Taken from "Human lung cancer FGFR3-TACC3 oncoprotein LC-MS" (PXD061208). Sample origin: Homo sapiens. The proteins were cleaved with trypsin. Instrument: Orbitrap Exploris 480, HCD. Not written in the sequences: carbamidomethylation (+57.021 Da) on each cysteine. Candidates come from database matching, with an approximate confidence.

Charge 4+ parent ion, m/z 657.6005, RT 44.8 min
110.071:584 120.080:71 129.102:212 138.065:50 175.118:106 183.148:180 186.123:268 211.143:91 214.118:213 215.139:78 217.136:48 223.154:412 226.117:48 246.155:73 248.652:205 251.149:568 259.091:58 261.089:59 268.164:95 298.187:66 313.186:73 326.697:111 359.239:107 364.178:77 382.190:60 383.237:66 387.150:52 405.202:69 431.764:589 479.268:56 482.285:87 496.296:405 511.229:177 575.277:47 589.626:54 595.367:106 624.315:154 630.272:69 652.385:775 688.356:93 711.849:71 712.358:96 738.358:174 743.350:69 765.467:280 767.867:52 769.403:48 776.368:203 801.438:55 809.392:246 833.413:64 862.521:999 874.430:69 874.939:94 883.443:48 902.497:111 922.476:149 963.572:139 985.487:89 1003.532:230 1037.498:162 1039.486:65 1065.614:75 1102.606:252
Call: HLMELNALDKQEELTPLGVHLAR (almost certain, 99%)
PTMs: none
Monoisotopic mass: 2626.3901 Da
Mass error: -6.5 ppm
Bond coverage: 19 of 22
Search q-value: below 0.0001
Protein's organism: Homo sapiens
Order not fixed by the main ion series: H1-L2, K10-E12
Peak annotations: y1 175.118, y2 246.155, y3 359.239, y4 496.296, y4^2 248.652, y5 595.367, y5^2 298.187, y6 652.385, y6^2 326.697, y7 765.467, y7^2 383.237, y8 862.521, y8^2 431.764, y9 963.572, y9^2 482.285, b2 251.149, b3 382.190, b4 511.229, b5 624.315, b6 738.358, b7 809.392, b7^2 405.202, b8 922.476, b9 1037.498, b12^2 711.849, b13^2 776.368, b15^2 883.443, y4-17 479.268, b3-18 364.178, b13-17^2 767.867, b15-18^2 874.430, b15-17^2 874.939, a2 223.154, int(PL-28) 183.148, int(PL) 211.143, int(LT) 215.139, int(EE) 259.091, int(ME) 261.089, int(PLG) 268.164, int(QEE) 387.150, imm(H) 110.071